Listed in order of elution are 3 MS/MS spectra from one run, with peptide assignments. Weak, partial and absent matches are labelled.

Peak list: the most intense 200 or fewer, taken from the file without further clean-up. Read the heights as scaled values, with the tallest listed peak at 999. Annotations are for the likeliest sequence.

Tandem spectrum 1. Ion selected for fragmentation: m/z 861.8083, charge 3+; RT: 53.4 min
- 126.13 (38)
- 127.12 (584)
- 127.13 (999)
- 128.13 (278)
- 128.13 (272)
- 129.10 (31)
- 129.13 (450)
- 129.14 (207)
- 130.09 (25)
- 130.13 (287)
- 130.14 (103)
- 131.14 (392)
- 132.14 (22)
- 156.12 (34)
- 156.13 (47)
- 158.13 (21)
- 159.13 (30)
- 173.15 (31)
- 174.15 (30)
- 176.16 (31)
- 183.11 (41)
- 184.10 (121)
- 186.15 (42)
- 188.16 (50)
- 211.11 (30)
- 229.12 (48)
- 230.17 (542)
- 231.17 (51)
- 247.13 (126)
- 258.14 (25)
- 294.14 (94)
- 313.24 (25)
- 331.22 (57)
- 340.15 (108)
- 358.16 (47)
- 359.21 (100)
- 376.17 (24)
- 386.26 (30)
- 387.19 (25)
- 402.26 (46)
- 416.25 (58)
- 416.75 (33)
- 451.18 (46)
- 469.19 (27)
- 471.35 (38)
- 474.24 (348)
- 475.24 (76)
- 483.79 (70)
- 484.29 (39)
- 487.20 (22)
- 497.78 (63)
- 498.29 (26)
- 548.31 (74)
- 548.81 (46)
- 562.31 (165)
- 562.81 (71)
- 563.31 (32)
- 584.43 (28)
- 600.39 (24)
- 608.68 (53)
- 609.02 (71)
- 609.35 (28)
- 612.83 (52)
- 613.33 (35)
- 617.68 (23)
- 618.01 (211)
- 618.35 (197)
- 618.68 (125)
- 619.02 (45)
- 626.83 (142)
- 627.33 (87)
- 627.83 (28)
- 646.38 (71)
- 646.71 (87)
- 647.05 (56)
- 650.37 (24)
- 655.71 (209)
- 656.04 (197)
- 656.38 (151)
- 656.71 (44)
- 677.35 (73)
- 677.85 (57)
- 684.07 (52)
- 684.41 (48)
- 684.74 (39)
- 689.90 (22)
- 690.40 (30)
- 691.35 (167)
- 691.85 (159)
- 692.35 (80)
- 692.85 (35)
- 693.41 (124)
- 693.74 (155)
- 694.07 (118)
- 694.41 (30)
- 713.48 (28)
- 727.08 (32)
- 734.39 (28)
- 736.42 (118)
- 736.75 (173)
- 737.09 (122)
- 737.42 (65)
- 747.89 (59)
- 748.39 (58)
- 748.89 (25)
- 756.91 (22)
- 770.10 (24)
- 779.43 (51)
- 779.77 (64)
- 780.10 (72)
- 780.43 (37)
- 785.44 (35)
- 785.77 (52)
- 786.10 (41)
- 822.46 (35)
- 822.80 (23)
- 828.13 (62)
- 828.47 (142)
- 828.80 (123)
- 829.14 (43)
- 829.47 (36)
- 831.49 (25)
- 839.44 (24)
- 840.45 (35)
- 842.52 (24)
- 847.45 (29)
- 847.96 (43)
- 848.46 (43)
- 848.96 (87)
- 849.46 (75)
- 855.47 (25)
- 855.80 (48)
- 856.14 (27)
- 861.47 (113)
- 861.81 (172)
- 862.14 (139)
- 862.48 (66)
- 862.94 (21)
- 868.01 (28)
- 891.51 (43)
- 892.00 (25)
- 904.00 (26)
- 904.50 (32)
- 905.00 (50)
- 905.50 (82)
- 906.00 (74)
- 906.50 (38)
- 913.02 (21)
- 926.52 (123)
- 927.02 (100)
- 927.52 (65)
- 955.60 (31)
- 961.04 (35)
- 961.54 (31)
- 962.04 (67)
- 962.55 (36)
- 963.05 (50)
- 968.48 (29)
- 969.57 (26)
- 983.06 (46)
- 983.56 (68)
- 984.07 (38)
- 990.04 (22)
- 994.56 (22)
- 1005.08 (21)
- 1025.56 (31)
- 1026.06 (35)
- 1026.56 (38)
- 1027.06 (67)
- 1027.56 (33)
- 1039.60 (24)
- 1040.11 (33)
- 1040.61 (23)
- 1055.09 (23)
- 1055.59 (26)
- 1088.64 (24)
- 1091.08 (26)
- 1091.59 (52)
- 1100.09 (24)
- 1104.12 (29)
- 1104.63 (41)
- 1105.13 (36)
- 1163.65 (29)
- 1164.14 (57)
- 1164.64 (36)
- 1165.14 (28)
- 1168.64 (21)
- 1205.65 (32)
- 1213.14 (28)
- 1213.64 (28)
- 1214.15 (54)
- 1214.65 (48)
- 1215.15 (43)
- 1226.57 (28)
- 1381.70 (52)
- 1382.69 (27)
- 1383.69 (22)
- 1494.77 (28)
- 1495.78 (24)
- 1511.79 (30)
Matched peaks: 1088.64 (y(6)+); 1055.09 (y(12)++); 359.21 (b(1)+ +(+229.16)-E); 474.24 (b(2)+ +D); 831.49 (b(3)+ +K(+229.16)); 416.25 (b(3)++); 994.56 (b(4)+ +Y); 497.78 (b(4)++); 562.31 (b(5)++ +E); 626.83 (b(6)++ +E); 1381.70 (b(7)+ +E); 691.35 (b(7)++); 1494.77 (b(8)+ +I); 747.89 (b(8)++); 842.52 (y(5)-H2O+); 331.22 (a(1)+); 855.47 (parent-H2O+++); 855.80 (parent-NH3+++); 861.47 (parent+++); 650.37 (internal K(+229.16)YE); 230.17 (tag ion); 126.13 (reporter ion); 127.12 (reporter ion); 127.13 (reporter ion); 128.13 (reporter ion); 128.13 (reporter ion); 129.13 (reporter ion); 129.14 (reporter ion); 130.13 (reporter ion); 130.14 (reporter ion); 131.14 (reporter ion); 132.14 (reporter ion isotope); 231.17 (tag ion isotope); 416.75 (b(3)++ isotope); 475.24 (b(2)+ isotope); 498.29 (b(4)++ isotope); 562.81 (b(5)++ isotope); 563.31 (b(5)++ 2nd isotope); 627.33 (b(6)++ isotope); 627.83 (b(6)++ 2nd isotope); 691.85 (b(7)++ isotope); 692.35 (b(7)++ 2nd isotope); 692.85 (b(7)++ 3rd isotope); 748.39 (b(8)++ isotope); 748.89 (b(8)++ 2nd isotope); 856.14 (parent-NH3+++ isotope); 861.81 (parent+++ isotope); 862.14 (parent+++ 2nd isotope); 862.48 (parent+++ 3rd isotope); 1055.59 (y(12)++ isotope); 1382.69 (b(7)+ isotope); 1383.69 (b(7)+ 2nd isotope); 1495.78 (b(8)+ isotope)
Best match: (+229.16)-EDK(+229.16)YEEEIK(+100.02)LLEEK(+229.16) via the M+1 peak, 0.90
Cleavages seen: 8 of 13 | Taxon: Mus musculus | Order not shown by the fragments: K9-K14

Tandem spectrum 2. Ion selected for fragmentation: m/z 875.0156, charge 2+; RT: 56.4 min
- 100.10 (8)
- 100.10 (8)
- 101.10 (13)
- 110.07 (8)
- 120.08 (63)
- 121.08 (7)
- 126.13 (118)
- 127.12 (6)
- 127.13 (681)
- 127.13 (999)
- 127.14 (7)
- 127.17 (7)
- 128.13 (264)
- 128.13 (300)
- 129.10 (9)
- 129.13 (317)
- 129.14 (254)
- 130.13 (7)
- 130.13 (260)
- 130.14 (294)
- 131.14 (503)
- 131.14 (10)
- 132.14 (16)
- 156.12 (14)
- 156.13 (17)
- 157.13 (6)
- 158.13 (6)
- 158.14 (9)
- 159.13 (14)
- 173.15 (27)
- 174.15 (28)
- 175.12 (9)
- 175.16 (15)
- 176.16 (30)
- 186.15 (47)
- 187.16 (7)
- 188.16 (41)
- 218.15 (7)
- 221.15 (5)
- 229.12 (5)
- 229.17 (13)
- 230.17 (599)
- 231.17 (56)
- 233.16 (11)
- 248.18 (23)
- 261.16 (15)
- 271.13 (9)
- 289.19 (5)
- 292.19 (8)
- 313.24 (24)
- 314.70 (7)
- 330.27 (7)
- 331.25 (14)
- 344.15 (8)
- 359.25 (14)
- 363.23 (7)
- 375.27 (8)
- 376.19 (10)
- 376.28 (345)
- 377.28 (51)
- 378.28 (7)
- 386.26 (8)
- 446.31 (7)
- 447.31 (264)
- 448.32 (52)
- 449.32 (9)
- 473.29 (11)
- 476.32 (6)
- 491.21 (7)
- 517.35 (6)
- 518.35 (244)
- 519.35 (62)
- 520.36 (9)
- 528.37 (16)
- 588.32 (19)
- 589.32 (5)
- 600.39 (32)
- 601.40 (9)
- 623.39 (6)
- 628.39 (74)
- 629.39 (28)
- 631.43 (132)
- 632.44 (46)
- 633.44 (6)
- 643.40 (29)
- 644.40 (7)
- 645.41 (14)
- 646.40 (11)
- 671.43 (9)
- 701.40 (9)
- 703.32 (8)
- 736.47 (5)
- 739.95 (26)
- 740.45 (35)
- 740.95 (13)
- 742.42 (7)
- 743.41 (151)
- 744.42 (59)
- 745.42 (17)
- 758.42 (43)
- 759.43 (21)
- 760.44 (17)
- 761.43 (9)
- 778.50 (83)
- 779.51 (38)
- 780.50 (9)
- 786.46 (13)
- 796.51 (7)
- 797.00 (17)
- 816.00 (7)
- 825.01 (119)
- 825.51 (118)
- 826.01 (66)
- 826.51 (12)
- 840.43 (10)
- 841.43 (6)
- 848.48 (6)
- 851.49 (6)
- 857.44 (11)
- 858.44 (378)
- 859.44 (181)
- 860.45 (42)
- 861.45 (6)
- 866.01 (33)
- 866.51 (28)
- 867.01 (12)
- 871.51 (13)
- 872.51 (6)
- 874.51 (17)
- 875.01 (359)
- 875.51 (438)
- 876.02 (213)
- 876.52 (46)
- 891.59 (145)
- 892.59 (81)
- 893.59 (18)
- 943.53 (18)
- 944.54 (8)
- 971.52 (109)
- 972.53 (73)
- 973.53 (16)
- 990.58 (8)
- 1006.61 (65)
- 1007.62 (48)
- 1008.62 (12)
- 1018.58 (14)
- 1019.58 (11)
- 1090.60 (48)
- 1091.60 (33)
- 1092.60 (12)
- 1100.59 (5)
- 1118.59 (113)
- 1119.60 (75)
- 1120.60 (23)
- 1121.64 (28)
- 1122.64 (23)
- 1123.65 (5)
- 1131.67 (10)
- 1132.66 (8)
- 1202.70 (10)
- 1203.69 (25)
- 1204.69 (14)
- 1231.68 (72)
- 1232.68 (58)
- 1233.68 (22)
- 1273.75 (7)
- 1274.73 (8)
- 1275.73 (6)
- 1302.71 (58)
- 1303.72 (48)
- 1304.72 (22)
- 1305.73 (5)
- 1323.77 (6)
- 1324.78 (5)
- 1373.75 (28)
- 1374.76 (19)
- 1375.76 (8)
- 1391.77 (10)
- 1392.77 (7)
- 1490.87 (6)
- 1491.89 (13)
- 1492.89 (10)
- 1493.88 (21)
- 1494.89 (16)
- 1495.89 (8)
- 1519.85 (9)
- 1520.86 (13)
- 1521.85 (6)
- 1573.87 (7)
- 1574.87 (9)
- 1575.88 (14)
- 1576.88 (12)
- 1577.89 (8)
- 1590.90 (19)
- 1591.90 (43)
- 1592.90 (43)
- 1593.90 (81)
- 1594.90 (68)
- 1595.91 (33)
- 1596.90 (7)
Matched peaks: 376.28 (y(1)+ +K(+229.16)); 447.31 (y(2)+ +A); 518.35 (y(3)+ +A); 631.43 (y(4)+ +L); 778.50 (y(5)+ +F); 891.59 (y(6)+ +L); 1006.61 (y(7)+ +D); 1121.64 (y(8)+ +D); 628.39 (b(3)+ +(+229.16)-GLK(+100.02)); 743.41 (b(4)+ +D); 858.44 (b(5)+ +D); 971.52 (b(6)+ +L); 1118.59 (b(7)+ +F); 1231.68 (b(8)+ +L); 1302.71 (b(9)+ +A); 1373.75 (b(10)+ +A); 359.25 (y(1)-NH3+); 840.43 (b(5)-H2O+); 1100.59 (b(7)-H2O+); 600.39 (a(3)+); 943.53 (a(6)+); 1090.60 (a(7)+); 1203.69 (a(8)+); 1274.73 (a(9)+); 866.01 (parent-H2O++); 875.01 (parent++); 229.12 (internal DL); 233.16 (internal LF-CO); 261.16 (internal LF); 344.15 (internal K(+100.02)D); 376.19 (internal DLF); 491.21 (internal DDLF); 120.08 (immonium F); 230.17 (tag ion); 126.13 (reporter ion); 127.13 (reporter ion); 127.13 (reporter ion); 128.13 (reporter ion); 128.13 (reporter ion); 129.13 (reporter ion); 129.14 (reporter ion); 130.13 (reporter ion); 130.13 (reporter ion); 130.14 (reporter ion); 131.14 (reporter ion); 131.14 (reporter ion); 121.08 (immonium F isotope); 132.14 (reporter ion isotope); 231.17 (tag ion isotope); 377.28 (y(1)+ isotope); 378.28 (y(1)+ 2nd isotope); 448.32 (y(2)+ isotope); 449.32 (y(2)+ 2nd isotope); 519.35 (y(3)+ isotope); 520.36 (y(3)+ 2nd isotope); 601.40 (a(3)+ isotope); 629.39 (b(3)+ isotope); 632.44 (y(4)+ isotope); 633.44 (y(4)+ 2nd isotope); 744.42 (b(4)+ isotope); 745.42 (b(4)+ 2nd isotope); 779.51 (y(5)+ isotope); 780.50 (y(5)+ 2nd isotope); 841.43 (b(5)-H2O+ isotope); 859.44 (b(5)+ isotope); 860.45 (b(5)+ 2nd isotope); 861.45 (b(5)+ 3rd isotope); 866.51 (parent-H2O++ isotope); 867.01 (parent-H2O++ 2nd isotope); 875.51 (parent++ isotope); 876.02 (parent++ 2nd isotope); 876.52 (parent++ 3rd isotope); 892.59 (y(6)+ isotope); 893.59 (y(6)+ 2nd isotope); 944.54 (a(6)+ isotope); 972.53 (b(6)+ isotope); 973.53 (b(6)+ 2nd isotope); 1007.62 (y(7)+ isotope); 1008.62 (y(7)+ 2nd isotope); 1091.60 (a(7)+ isotope); 1092.60 (a(7)+ 2nd isotope); 1119.60 (b(7)+ isotope); 1120.60 (b(7)+ 2nd isotope); 1122.64 (y(8)+ isotope); 1123.65 (y(8)+ 2nd isotope); 1204.69 (a(8)+ isotope); 1232.68 (b(8)+ isotope); 1233.68 (b(8)+ 2nd isotope); 1275.73 (a(9)+ isotope); 1303.72 (b(9)+ isotope); 1304.72 (b(9)+ 2nd isotope); 1305.73 (b(9)+ 3rd isotope); 1374.76 (b(10)+ isotope); 1375.76 (b(10)+ 2nd isotope)
Best match: (+229.16)-GLK(+100.02)DDLFLAAK(+229.16), 0.90
Mass error: +2.3 ppm | Cleavages seen: 8 of 10 | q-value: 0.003 | Taxon: Mus musculus | Order not shown by the fragments: G1-K3

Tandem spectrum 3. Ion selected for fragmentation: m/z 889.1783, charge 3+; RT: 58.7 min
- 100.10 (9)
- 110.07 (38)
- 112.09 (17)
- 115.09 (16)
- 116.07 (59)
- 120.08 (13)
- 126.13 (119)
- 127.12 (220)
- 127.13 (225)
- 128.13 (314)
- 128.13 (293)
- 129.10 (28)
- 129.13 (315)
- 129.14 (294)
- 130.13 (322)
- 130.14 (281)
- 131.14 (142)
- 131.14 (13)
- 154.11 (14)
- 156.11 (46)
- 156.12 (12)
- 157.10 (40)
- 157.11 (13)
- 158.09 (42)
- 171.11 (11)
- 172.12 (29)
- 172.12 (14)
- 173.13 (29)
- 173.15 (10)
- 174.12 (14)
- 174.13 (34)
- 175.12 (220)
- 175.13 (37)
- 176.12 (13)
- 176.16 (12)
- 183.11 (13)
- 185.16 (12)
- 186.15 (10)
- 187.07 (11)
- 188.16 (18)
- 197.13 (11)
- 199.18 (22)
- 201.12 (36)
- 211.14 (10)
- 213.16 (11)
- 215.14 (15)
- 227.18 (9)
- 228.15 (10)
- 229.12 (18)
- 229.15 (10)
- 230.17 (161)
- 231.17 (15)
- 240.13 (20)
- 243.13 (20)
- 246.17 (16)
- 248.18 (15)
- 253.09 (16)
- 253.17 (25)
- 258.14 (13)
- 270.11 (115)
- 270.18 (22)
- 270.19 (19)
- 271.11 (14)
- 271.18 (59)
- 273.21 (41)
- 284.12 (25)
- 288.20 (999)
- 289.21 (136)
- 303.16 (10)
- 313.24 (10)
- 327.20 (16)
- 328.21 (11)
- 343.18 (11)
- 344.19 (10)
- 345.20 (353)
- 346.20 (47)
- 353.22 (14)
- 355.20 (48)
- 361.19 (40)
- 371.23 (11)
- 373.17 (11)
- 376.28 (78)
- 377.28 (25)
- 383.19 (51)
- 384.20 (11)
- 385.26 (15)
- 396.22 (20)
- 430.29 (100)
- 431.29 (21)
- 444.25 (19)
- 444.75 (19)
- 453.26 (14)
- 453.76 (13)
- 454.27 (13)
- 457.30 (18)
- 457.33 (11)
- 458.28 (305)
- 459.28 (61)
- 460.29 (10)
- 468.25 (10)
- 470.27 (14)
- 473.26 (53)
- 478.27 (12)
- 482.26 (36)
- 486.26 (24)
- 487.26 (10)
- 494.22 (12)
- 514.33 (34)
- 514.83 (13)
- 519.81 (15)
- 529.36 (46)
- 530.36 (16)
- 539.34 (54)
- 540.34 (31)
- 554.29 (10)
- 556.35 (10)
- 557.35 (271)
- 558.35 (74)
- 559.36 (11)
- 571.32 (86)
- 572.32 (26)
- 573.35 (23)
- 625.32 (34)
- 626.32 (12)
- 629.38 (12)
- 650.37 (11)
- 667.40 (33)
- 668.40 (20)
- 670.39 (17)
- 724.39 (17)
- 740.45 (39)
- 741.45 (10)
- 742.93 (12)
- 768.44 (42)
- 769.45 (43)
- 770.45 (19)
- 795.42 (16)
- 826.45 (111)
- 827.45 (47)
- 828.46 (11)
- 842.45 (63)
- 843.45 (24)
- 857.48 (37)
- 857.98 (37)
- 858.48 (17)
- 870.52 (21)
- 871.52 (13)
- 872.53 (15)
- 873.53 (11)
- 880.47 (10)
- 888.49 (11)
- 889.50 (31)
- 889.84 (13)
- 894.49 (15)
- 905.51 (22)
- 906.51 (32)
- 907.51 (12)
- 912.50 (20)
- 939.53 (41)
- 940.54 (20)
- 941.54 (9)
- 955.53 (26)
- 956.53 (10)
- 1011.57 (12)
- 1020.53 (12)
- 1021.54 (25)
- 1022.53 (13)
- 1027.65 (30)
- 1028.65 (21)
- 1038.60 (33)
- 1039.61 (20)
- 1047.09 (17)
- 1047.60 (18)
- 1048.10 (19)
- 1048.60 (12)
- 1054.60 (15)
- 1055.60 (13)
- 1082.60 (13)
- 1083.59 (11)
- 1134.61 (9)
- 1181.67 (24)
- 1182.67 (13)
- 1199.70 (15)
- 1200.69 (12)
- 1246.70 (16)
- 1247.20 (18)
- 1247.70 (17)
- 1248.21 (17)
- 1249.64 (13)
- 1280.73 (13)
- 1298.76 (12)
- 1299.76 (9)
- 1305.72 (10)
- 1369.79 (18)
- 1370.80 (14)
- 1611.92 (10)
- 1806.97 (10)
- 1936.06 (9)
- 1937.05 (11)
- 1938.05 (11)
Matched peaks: nothing assigned
Best match: no peptide assigned

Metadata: Sample species: Mus musculus. Protease for the digest: trypsin. How were the spectra acquired? On Q Exactive, using HCD.